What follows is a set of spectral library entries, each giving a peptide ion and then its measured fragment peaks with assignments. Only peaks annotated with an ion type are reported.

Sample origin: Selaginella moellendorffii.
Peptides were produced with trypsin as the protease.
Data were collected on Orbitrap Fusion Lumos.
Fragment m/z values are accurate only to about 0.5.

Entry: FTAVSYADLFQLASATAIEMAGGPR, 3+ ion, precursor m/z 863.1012
329.3 272 y3
386.3 525 y4
457.4 201 y5
588.5 341 y6
714.8 235 b13++
717.5 609 y7
718.5 209 y7 isotope
830.6 757 y8
831.6 380 y8 isotope
870.9 434 b17-H2O++
901.6 357 y9
936.0 306 b18++
968.7 306 b9
1002.7 313 y10
1003.7 192 y10 isotope
1066.5 425 b20++
1085.4 260 y21++
1102.0 999 b21++
1115.7 250 b10
1130.5 540 b22++
1150.0 235 b23-H2O++
1428.0 178 b13
Reliability: 0.99